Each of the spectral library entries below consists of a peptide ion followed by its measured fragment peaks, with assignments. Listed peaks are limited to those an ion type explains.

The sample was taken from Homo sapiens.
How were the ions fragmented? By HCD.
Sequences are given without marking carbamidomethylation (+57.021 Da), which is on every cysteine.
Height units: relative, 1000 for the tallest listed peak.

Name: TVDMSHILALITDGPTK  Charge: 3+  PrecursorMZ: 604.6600
(173.129 1000) <a2>
(201.123 236) <b2>
(806.421 232) <y15^2>
(402.235 228) <y4>
(618.309 199) <y6>
(1028.595 190) <y10>
(731.391 153) <y7>
(471.166 133) <int DMSH>
(968.480 121) <b9>
(915.504 120) <y9>
(844.478 117) <y8>
(517.262 90) <y5>
(298.210 65) <int ILA>
(147.113 43) <y1>
(399.260 38) <int ALIT>
(129.102 37) <y1-H2O>
(671.285 30) <b6>
(104.053 30) <immonium M>
Confidence in the match: 99%

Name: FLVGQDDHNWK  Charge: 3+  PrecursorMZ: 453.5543
(120.081 1000) <immonium F>
(233.165 323) <a2>
(999.428 116) <y8>
(110.072 116) <immonium H>
(129.102 114) <y1-H2O>
(814.345 111) <y6>
(500.216 102) <y8^2>
(447.233 100) <y3>
(147.113 91) <y1>
(185.165 85) <int LV-CO>
(261.160 72) <b2>
(463.195 61) <y7-NH3^2>
(584.290 58) <y4>
(130.087 56) <y1-NH3>
(101.071 56) <immonium Q>
(186.088 46) <int GQ>
(333.191 40) <y2>
(549.753 38) <y9^2>
(982.406 37) <y8-NH3>
(157.097 36) <int VG>
(699.320 35) <y5>
(482.162 32) <int DDHN>
(159.091 32) <immonium W>
(252.111 31) <int HN>
(462.702 27) <y7-H2O^2>
(491.710 27) <y8-NH3^2>
(797.326 25) <y6-NH3>
(796.336 22) <y6-H2O>
(213.161 19) <int LV>
Confidence in the match: 99%

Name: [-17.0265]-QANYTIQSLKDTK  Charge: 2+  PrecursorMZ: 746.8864
(248.160 1000) <y2>
(543.222 998) <b5-H2O>
(297.120 732) <b3>
(932.543 662) <y8>
(1033.593 560) <y9>
(1245.614 549) <b11>
(432.189 538) <a4>
(561.234 518) <b5>
(819.453 515) <y7>
(691.398 477) <y6>
(129.102 469) <y1-H2O>
(656.309 443) <b6-H2O>
(136.076 397) <immonium Y>
(460.183 232) <b4>
(147.113 229) <y1>
(491.287 205) <y4>
(363.188 192) <y3>
(801.448 159) <y7-H2O>
(802.431 153) <y7-NH3>
(230.150 123) <y2-H2O>
(130.086 113) <y1-NH3>
Confidence in the match: 99%

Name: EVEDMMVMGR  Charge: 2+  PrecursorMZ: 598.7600
(968.401 1000) <y8>
(593.291 1000) <y5>
(201.124 891) <a2>
(462.250 871) <y4>
(455.178 739) <b4-H2O>
(363.182 729) <y3>
(839.360 665) <y7>
(724.332 643) <y6>
(232.141 331) <y2>
(245.077 297) <int ED>
(211.108 284) <b2-H2O>
(175.119 238) <y1>
(229.119 198) <b2>
(586.219 173) <b5-H2O>
(340.151 149) <b3-H2O>
(950.390 141) <y8-H2O>
(227.067 106) <int ED-H2O>
(346.154 102) <y3-NH3>
(376.118 93) <int EDM>
(215.114 67) <y2-NH3>
(158.093 63) <y1-NH3>
(358.108 60) <int EDM-H2O>
Confidence in the match: 99%

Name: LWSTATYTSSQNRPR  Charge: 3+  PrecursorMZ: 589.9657
(734.862 1000) <y13^2>
(272.176 185) <y2>
(827.902 152) <y14^2>
(691.346 125) <y12^2>
(300.171 111) <b2>
(640.823 96) <y11^2>
(605.304 92) <y10^2>
(725.856 61) <y13-H2O^2>
(159.092 61) <immonium W>
(554.780 35) <y9^2>
(819.395 32) <y14-NH3^2>
(818.901 27) <y14-H2O^2>
(827.412 22) <y7-NH3>
(175.120 19) <y1>
(136.076 17) <immonium Y>
(945.484 16) <y8>
(682.343 15) <y12-H2O^2>
(1091.526 15) <y9-NH3>
(473.250 15) <y8^2>
Confidence in the match: 99%